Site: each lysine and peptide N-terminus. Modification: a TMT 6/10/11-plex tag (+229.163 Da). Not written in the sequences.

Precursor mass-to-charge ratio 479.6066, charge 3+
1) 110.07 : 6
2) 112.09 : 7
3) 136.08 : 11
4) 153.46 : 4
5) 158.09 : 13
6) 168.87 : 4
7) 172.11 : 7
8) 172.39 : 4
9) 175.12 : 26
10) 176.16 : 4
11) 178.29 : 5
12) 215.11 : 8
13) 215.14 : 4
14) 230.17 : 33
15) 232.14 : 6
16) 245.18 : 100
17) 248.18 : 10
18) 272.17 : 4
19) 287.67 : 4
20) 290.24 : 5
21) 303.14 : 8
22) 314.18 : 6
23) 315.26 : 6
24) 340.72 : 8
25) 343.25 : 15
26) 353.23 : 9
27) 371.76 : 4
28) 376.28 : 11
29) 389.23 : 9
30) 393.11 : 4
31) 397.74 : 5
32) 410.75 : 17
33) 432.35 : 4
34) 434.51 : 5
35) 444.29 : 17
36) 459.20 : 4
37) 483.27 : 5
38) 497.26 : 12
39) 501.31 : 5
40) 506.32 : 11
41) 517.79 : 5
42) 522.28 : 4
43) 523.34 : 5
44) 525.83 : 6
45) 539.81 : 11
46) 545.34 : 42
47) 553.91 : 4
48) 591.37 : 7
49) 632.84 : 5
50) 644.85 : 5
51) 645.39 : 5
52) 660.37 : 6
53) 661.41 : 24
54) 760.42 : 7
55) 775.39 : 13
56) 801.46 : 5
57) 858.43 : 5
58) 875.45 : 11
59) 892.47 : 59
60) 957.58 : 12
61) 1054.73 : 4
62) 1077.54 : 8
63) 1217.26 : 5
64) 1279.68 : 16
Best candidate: IYRDDTLVGR
Probability correct: 0.99
Lower-ranked matches: none found
PTMs: only the fixed ones; Chemical formula: C60[13C]4H106N17[15N]O19; Share of listed intensity explained: 48%; From protein: KIAA1522 (NHSL3, A0A8C0TBS1); Taxon: Canis lupus; Neutral mass: 1435.798 Da
Fragment matches:
immonium R-NH3 112.09
immonium Y 136.08
y1-NH3 158.09
y1 175.12
y2-NH3 215.11
internal TL 215.14
cleaved tag 230.17
y2 232.14
y3-NH3 314.18
a1 315.26
b1 343.25
b4²⁺ 389.23
y4 444.29
b6²⁺ 497.26
b2 506.32
y5 545.34
b3-NH3 645.39
y6 660.37
b4-NH3 760.42
y7 775.39
b5-NH3 875.45
b5 892.47
y9-NH3 1077.54

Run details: Species of origin: Canis lupus familiaris. Time-resolved APEX2 proximity proteomics of ZO-1 in MDCK-II cells after a calcium switch, to follow how tight junction composition changes during belt assembly. Samples are compared with the calcium-depleted state (time zero) using TMT10plex labelling. Conditions of this sample: strain: MDCK-II. Enzyme: trypsin. MS instrument: Orbitrap Fusion Lumos.